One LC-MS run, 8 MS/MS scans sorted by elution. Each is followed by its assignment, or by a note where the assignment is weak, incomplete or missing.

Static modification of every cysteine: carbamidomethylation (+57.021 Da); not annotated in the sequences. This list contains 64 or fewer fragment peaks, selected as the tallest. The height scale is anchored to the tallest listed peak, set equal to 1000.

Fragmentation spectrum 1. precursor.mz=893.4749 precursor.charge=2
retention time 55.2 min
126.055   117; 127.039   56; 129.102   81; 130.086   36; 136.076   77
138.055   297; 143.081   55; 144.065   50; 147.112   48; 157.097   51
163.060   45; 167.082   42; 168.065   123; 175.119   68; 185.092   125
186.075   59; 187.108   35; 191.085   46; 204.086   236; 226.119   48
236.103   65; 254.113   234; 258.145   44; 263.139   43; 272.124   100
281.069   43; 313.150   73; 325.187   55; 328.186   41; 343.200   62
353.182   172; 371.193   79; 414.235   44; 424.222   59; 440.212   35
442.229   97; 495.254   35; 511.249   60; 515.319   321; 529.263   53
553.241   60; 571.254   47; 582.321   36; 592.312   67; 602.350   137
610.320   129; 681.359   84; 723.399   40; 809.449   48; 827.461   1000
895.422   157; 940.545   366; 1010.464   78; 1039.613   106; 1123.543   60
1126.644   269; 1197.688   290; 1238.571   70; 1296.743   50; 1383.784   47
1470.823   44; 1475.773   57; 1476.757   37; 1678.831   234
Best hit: SMPSSVASVLPQSPSLAK - 98%
Mods: none
Precursor error: +0.6 ppm
From protein: Uncharacterized protein (IQCN, A0AC11ESG5)
Organism: Ovis aries
Precursor neutral mass: 1784.935 Da
Interpreted peaks:
m/z 827.46: y8
m/z 940.55: y9
m/z 515.32: y5
m/z 1197.69: y12
m/z 1126.64: y11
m/z 254.11: int(PSS-H2O)
m/z 602.35: y6
m/z 610.32: int(PQSPSL)
m/z 185.09: int(PS)
m/z 1039.61: y10
m/z 272.12: int(PSS)
m/z 442.23: int(PSSVA)
m/z 129.10: y1-H2O
m/z 371.19: int(PSSV)
m/z 313.15: int(PQS)
m/z 529.26: int(PSSVAS)
m/z 157.10: int(PS-CO)
m/z 1296.74: y13
m/z 147.11: y1
m/z 226.12: int(PQ)
m/z 809.45: y8-H2O
m/z 571.25: b6-H2O
m/z 1383.78: y14
m/z 191.09: a2
m/z 258.15: int(SVA)
m/z 1470.82: y15
m/z 167.08: int(PS-H2O)
m/z 130.09: y1-NH3
m/z 187.11: int(SV)

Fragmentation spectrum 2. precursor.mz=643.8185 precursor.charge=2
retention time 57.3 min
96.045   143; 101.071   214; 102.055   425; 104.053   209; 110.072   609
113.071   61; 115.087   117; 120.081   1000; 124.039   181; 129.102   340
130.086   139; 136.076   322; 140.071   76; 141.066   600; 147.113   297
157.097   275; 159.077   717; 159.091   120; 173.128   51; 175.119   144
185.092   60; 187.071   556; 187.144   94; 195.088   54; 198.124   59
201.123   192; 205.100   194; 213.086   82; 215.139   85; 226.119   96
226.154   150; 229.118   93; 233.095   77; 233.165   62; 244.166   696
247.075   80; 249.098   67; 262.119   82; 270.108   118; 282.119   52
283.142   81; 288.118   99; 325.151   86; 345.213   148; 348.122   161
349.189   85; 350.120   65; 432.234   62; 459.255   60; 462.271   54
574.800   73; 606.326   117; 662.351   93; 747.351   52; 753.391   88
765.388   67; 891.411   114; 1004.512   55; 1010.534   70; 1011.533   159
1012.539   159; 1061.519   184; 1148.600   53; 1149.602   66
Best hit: PQGLGSWEAWR - 75% or anything else - 25%
Precursor neutral mass: 1285.622 Da
Interpreted peaks:
m/z 102.06: imm. E
m/z 101.07: imm. Q
m/z 1061.52: y9
m/z 175.12: y1
m/z 159.09: imm. W
m/z 891.41: y7
m/z 226.12: b2
m/z 283.14: b3
m/z 432.23: y3
m/z 198.12: a2
m/z 1004.51: y8
m/z 747.35: y5

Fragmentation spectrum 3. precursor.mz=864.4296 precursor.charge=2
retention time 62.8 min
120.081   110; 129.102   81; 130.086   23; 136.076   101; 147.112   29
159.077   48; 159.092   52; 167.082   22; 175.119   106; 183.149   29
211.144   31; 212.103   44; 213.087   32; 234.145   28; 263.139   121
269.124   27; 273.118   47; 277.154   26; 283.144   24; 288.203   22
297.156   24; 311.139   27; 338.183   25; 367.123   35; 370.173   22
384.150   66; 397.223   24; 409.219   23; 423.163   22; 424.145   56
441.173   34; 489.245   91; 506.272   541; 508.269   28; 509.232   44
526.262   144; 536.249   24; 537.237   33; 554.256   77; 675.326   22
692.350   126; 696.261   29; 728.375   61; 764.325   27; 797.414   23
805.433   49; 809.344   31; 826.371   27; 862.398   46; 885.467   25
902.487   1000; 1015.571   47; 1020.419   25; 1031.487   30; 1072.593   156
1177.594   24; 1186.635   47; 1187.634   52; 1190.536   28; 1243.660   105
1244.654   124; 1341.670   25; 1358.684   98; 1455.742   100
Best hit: TGNPN[Deamidated]GNGLPLWPAYR - 80% or TGNPNGN[Deamidated]GLPLWPAYR - 15%
Precursor neutral mass: 1726.845 Da
Interpreted peaks for the leading candidate:
m/z 902.49: y7
m/z 506.27: y4
m/z 1072.59: y9
m/z 692.35: y5
m/z 1244.65: y11 iso1
m/z 175.12: y1
m/z 1243.66: y11
m/z 136.08: imm. Y
m/z 1455.74: y13
m/z 1358.68: y12
m/z 489.25: y4-NH3
m/z 554.26: int(PN[Deamidated]GNGL)
m/z 384.15: int(GNPN[Deamidated])
m/z 728.38: y13^2
m/z 1187.63: y10 iso1
m/z 159.09: imm. W
m/z 805.43: y6
m/z 159.08: b2
m/z 1015.57: y8
m/z 273.12: b3
m/z 1186.64: y10
m/z 212.10: int(NP)
m/z 441.17: int(PN[Deamidated]GNG)
m/z 213.09: int(PN[Deamidated])
m/z 809.34: b9-NH3
m/z 211.14: int(LP)
m/z 183.15: int(LP-CO)
m/z 696.26: b8-NH3
m/z 826.37: b9
m/z 269.12: int(GNP)
m/z 1341.67: y12-NH3
m/z 885.47: y7-NH3
m/z 338.18: y2
m/z 397.22: int(PLW)
m/z 409.22: y3
m/z 675.33: y5-NH3
m/z 370.17: b4

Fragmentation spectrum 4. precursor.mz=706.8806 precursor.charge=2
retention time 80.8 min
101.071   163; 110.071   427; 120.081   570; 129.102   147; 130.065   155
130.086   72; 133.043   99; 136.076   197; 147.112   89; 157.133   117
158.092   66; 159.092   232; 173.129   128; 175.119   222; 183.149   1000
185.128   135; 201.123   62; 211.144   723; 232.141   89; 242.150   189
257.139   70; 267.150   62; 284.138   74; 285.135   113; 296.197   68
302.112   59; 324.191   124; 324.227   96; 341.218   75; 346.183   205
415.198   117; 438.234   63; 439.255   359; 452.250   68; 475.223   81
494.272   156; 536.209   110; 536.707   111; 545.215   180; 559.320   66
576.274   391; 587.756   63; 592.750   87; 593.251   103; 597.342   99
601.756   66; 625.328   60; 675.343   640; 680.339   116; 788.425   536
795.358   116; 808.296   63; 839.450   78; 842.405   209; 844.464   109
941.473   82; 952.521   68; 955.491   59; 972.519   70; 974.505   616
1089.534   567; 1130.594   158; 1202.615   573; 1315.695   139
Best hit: PLLDWLVTENGR - 99%
Mods: none
Precursor error: +0.5 ppm
Precursor neutral mass: 1411.747 Da
Interpreted peaks:
m/z 183.15: a2
m/z 211.14: b2
m/z 675.34: y6
m/z 974.51: y8
m/z 1202.62: y10
m/z 1089.53: y9
m/z 788.43: y7
m/z 576.27: y5
m/z 439.26: b4
m/z 159.09: imm. W
m/z 175.12: y1
m/z 346.18: y3
m/z 1315.70: y11
m/z 173.13: int(VT-CO)
m/z 415.20: int(LDW)
m/z 597.34: a5
m/z 324.23: b3
m/z 232.14: y2
m/z 475.22: y4
m/z 158.09: y1-NH3
m/z 201.12: int(VT)
m/z 625.33: b5
m/z 302.11: int(DW)

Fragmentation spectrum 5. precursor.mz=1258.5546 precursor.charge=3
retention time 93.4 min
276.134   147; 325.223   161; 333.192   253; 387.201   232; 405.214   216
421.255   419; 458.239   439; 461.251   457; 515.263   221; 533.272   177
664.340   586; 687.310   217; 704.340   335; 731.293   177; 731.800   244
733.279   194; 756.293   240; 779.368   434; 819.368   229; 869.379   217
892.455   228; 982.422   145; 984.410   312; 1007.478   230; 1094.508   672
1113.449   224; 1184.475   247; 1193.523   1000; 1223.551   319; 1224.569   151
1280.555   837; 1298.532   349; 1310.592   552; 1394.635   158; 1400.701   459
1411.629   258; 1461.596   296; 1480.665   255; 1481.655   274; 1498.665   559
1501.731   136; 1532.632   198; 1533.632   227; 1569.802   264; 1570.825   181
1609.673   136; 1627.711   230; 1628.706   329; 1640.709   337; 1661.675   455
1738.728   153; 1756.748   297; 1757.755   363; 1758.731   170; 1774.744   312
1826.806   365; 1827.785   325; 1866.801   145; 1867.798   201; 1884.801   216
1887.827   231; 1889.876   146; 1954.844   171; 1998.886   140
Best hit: HSESWELDEANYAELLQEESTSESDIDQDFVR at M+2 - 99%
Mods: none
Precursor neutral mass: 3772.642 Da (M+2 peak)
Interpreted peaks:
m/z 1094.51: y9
m/z 664.34: y5
m/z 1498.67: y13
m/z 1310.59: y11
m/z 1661.68: b14
m/z 779.37: y6
m/z 421.26: y3
m/z 1757.76: b15-NH3
m/z 1298.53: b11
m/z 1628.71: y14 iso1
m/z 1223.55: y10
m/z 984.41: b8
m/z 1774.74: b15
m/z 1756.75: y15
m/z 1461.60: b12
m/z 1481.66: y13-NH3
m/z 1411.63: y12
m/z 1480.67: y13-H2O
m/z 1184.48: b10
m/z 731.80: b12^2 iso1
m/z 756.29: b6
m/z 1887.83: b16
m/z 1627.71: y14
m/z 1007.48: y8
m/z 892.46: y7
m/z 1533.63: b13 iso1
m/z 1113.45: b9
m/z 869.38: b7
m/z 1884.80: y16
m/z 1867.80: y16-NH3
m/z 1532.63: b13
m/z 731.29: b12^2
m/z 1394.64: y24^2
m/z 1738.73: y15-H2O
m/z 1866.80: y16-H2O
m/z 1998.89: b17-NH3
m/z 1609.67: y14-H2O

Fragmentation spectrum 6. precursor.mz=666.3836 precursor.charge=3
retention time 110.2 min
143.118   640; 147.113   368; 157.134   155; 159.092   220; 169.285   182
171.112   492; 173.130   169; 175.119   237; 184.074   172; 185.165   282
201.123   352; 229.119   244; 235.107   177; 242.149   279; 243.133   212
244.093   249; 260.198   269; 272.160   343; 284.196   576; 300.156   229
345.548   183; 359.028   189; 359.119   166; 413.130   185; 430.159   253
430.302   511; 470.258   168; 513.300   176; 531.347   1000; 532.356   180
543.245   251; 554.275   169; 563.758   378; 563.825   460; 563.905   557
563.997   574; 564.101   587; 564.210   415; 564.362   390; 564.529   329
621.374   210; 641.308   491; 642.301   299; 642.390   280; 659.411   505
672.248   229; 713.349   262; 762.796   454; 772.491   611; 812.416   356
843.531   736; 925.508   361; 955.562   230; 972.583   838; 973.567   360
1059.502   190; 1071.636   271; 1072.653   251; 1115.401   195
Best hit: GLLVDQDALVEALQTGLIK at M+1 - 99%
Mods: none
Precursor neutral mass: 1996.129 Da (M+1 peak)
Interpreted peaks:
m/z 531.35: y5
m/z 972.58: y9
m/z 843.53: y8
m/z 143.12: a2
m/z 772.49: y7
m/z 284.20: b3
m/z 430.30: y4
m/z 659.41: y6
m/z 171.11: b2
m/z 147.11: y1
m/z 925.51: b9
m/z 812.42: b8
m/z 201.12: int(VE-CO)
m/z 272.16: int(TGL)
m/z 642.39: y6-NH3
m/z 242.15: int(LQ)
m/z 1071.64: y10
m/z 260.20: y2
m/z 430.16: int(DQDA)
m/z 244.09: int(DQ)
m/z 229.12: int(VE)
m/z 955.56: y9-NH3
m/z 300.16: int(DAL)
m/z 359.12: int(DQD)

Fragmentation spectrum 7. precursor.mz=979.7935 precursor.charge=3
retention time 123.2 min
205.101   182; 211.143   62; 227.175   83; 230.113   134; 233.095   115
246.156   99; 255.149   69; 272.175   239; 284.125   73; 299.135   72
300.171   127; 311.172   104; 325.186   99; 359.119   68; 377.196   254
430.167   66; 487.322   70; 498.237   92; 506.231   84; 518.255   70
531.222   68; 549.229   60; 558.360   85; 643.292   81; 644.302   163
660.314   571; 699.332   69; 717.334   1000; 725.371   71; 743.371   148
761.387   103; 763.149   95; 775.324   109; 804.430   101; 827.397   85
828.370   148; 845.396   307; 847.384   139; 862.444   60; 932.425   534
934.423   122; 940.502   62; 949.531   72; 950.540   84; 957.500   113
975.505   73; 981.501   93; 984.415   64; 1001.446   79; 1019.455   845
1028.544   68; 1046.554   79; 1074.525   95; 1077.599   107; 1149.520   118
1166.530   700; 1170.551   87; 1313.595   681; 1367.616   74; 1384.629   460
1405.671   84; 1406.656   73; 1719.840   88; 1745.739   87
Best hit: TMTQSLVTLAEDNM[Oxidation]AFFSSQGPGEMAR at M+2 - 85% or TMTQSLVTLAEDN[Deamidated]M[Oxidation]AFFSSQGPGEMAR at M+1 - 5%
Mods: oxidation on M14
Precursor neutral mass: 2936.359 Da (M+2 peak)
Interpreted peaks for the leading candidate:
m/z 717.33: y7
m/z 1019.46: y10
m/z 1166.53: y11
m/z 1313.60: y12
m/z 660.31: y6
m/z 932.43: y9
m/z 1384.63: y13
m/z 845.40: y8
m/z 377.20: y3
m/z 205.10: a2
m/z 644.30: b6-H2O
m/z 743.37: b7-H2O
m/z 828.37: y8-NH3
m/z 230.11: int(TQ)
m/z 233.10: b2
m/z 957.50: b9-H2O
m/z 761.39: b7
m/z 246.16: y2
m/z 643.29: y6-NH3
m/z 1046.55: b10
m/z 1001.45: y10-H2O
m/z 1367.62: y13-NH3
m/z 284.13: int(PGE)
m/z 359.12: int(EDN)
m/z 531.22: b5-H2O
m/z 1028.54: b10-H2O
m/z 549.23: b5

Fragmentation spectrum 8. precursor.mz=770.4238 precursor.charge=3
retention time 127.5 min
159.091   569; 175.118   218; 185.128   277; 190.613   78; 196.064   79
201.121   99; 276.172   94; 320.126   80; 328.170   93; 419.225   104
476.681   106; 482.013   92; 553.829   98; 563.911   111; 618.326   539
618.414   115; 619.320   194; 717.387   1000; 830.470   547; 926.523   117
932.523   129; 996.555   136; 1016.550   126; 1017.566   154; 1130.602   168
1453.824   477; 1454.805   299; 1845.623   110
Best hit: ALMTYFKPLLNWLVTENVR at M+1 - 90%
Mods: none
Precursor neutral mass: 2308.250 Da (M+1 peak)
Interpreted peaks:
m/z 717.39: y6
m/z 159.09: imm. W
m/z 830.47: y7
m/z 618.33: y5
m/z 1453.82: y12
m/z 185.13: b2
m/z 175.12: y1
m/z 1130.60: y9
m/z 1016.55: y8
m/z 419.23: b7-H2O^2
m/z 201.12: int(VT)
m/z 276.17: int(FK)

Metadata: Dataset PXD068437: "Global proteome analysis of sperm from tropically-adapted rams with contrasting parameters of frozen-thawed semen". This one is from Ovis aries. Recorded for this sample: strain: hair sheep. Enzyme: trypsin. Instrument used: Q Exactive Plus.